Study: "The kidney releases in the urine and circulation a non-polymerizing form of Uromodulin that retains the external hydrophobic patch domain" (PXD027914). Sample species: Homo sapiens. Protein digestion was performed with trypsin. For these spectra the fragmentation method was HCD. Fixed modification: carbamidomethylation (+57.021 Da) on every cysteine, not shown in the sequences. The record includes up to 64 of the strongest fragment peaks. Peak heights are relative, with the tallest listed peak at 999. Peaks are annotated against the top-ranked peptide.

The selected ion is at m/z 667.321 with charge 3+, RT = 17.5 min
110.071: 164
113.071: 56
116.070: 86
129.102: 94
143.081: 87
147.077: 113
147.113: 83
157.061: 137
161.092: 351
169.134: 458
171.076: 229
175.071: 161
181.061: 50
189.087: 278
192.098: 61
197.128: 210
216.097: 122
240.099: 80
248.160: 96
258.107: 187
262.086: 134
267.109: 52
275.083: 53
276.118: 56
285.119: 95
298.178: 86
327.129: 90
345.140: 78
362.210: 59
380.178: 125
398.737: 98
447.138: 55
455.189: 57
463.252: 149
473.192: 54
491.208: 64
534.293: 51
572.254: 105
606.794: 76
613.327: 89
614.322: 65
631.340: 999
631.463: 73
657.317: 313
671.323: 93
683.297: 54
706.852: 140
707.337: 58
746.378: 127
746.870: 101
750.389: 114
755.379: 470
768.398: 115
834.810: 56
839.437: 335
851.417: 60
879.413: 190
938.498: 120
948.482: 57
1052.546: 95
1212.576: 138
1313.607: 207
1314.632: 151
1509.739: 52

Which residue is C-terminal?
K = lysine.

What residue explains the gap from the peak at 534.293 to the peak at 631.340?
Here the gap is 97.047, a match for proline (P) with its residue mass of 97.053.

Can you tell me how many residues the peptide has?
A total of 19 residues.

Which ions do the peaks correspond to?
H immonium at 110.07; y2-17^2 at 116.07; y1-18 at 129.10; SS-28 internal at 147.08; y1 at 147.11; SS-18 internal at 157.06; a2 at 161.09; PV-28 internal at 169.13; b2-18 at 171.08; SS internal at 175.07; b2 at 189.09; PV internal at 197.13; SQ internal at 216.10; y2 at 248.16; b3-18 at 258.11; TC internal at 262.09; CN internal at 275.08; b3 at 276.12; PVT internal at 298.18; b4-18 at 345.14; y4 at 463.25; b5-18 at 473.19; b5 at 491.21; y5 at 534.29; y11^2 at 606.79; y6-18 at 613.33; y6-17 at 614.32; y6 at 631.34; y12^2 at 657.32; y13^2 at 706.85; y14-18^2 at 746.38; y14-17^2 at 746.87; y7-18 at 750.39; y14^2 at 755.38; y7 at 768.40; y8 at 839.44; y9 at 938.50; y10 at 1052.55; y11 at 1212.58; y12 at 1313.61; y14 at 1509.74

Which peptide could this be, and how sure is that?
TSSSQPVTCNVAHPATNTK (0.99)